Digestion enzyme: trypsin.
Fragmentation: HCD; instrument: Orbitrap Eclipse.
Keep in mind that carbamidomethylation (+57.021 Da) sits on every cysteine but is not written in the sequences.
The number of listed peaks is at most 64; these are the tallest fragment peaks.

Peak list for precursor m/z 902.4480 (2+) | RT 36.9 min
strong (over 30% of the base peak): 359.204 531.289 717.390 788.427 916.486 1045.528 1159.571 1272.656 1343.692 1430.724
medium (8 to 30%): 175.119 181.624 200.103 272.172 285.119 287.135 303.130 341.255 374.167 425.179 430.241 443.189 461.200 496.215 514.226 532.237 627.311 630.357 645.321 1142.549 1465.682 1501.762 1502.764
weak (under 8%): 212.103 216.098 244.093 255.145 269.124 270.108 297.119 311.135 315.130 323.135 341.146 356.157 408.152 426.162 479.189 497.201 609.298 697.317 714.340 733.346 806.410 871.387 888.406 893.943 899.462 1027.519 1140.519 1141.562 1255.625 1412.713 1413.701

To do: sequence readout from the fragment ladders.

Precursor neutral mass is 1802.881 Da (m/z 902.4480, charge state 2+).

y series (read from the C-terminus; start 19.018, water plus a proton):
y1 175.119: +156.101 = R
y2 272.172: +97.053 = P
y3 359.204: +87.032 = S
y4 430.241: +71.037 = A
y5 531.289: +101.048 = T
y6 630.357: +99.068 = V
y7 717.390: +87.033 = S
y8 788.427: +71.037 = A
y9 916.486: +128.059 = Q
y10 1045.528: +129.042 = E
y11 1159.571: +114.043 = N
y12 1272.656: +113.085 = L/I
y13 1343.692: +71.036 = A
y14 1430.724: +87.032 = S
y15 1501.762: +71.038 = A
From the final y ion to the whole peptide (MH+): 302.13 = a gap, not read here

The b ions, taken from the N-terminus, build up from a proton (1.007):
b 303.130: +302.123 = a gap, not read here
b 374.167: +71.037 = A
b 461.200: +87.033 = S
b 532.237: +71.037 = A
b 645.321: +113.084 = L/I
b 888.406: +243.085 = a gap, perhaps D + Q, or E + N, or G + W

These singly charged ions give only part of the sequence: [302.123 Da]ASALNEQASVTASPR. Any L could be I.

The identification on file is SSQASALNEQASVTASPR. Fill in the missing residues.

302.123 Da is SSQ, whose residues add up to 302.123.
Its calculated mass is 1802.876 Da, and the precursor gives 1802.881.

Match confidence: firm, 99%
Explained peaks: 175.119 = y1; 272.172 = y2; 359.204 = y3; 430.241 = y4; 531.289 = y5; 630.357 = y6; 717.390 = y7; 788.427 = y8; 916.486 = y9; 1045.528 = y10; 1159.571 = y11; 1272.656 = y12; 1343.692 = y13; 1430.724 = y14; 1501.762 = y15; 303.130 = b3; 374.167 = b4; 461.200 = b5; 532.237 = b6; 645.321 = b7; 888.406 = b9; 255.145 = y2-NH3; 899.462 = y9-NH3; 1027.519 = y10-H2O; 1141.562 = y11-H2O; 1142.549 = y11-NH3; 1255.625 = y12-NH3; 1412.713 = y14-H2O; 1413.701 = y14-NH3; 806.410 = y16-H2O++; 285.119 = b3-H2O; 356.157 = b4-H2O; 443.189 = b5-H2O; 514.226 = b6-H2O; 627.311 = b7-H2O; 871.387 = b9-NH3; 200.103 = internal QA; 216.098 = internal SQ; 244.093 = internal NE; 269.124 = internal SQA-H2O; 287.135 = internal SQA; 1502.764 = y15 M+1